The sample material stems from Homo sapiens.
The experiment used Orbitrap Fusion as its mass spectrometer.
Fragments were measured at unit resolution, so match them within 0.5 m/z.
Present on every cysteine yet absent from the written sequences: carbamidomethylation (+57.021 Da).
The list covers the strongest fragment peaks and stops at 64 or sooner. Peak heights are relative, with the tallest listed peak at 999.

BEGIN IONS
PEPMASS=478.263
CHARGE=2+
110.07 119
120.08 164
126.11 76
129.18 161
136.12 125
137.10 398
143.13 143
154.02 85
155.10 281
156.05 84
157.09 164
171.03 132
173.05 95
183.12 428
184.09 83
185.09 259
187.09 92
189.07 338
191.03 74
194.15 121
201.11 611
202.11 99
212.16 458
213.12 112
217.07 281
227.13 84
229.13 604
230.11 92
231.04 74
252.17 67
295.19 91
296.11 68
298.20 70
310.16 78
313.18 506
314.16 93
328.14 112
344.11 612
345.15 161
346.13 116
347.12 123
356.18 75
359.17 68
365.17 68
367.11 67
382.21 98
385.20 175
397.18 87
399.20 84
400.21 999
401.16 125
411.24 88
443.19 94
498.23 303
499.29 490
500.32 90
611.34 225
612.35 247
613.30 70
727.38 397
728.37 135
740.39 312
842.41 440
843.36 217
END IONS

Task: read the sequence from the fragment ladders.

For the precursor at m/z 478.263 in charge state 2+, the neutral mass is 954.511 Da.

Take water plus a proton (19.018) as the start and read the y series from the C-terminus:
y? 155.10: +136.08 = a gap that this step does not resolve
y? 212.16: +57.06 = G
y? 313.18: +101.02 = T
y? 400.21: +87.03 = S
y? 499.29: +99.08 = V
y? 612.35: +113.06 = L/I
y? 727.38: +115.03 = D
y? 842.41: +115.03 = D
The last y ion falls 113.11 short of MH+, which corresponds to L/I

The b ladder begins at 1.007 (a proton) and is read from the N-terminus:
b2 229.13: +228.12 = a gap consistent with D + L/I, or E + V, or M + P, or N + N
b3 344.11: +114.98 = D

Result: LDDLVSTG<136.08>, incomplete where a mass is shown. L is written for L/I.

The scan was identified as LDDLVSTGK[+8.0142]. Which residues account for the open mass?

The gap of 136.08 is K[+8.0142], calculated 136.109.
Peptide mass: 954.511 Da (calculated).

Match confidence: firm, 99%
Matched peaks: y1 = 155.10; y2 = 212.16; y3 = 313.18; y4 = 400.21; y5 = 499.29; y6 = 612.35; y7 = 727.38; y8 = 842.41; b2 = 229.13; b3 = 344.11; y1-H2O = 137.10; y2-H2O = 194.15; y3-H2O = 295.19; y4-H2O = 382.21; a2 = 201.11; y4 M+1 = 401.16; y5 M+1 = 500.32; y6 M+1 = 613.30; y7 M+1 = 728.37; y8 M+1 = 843.36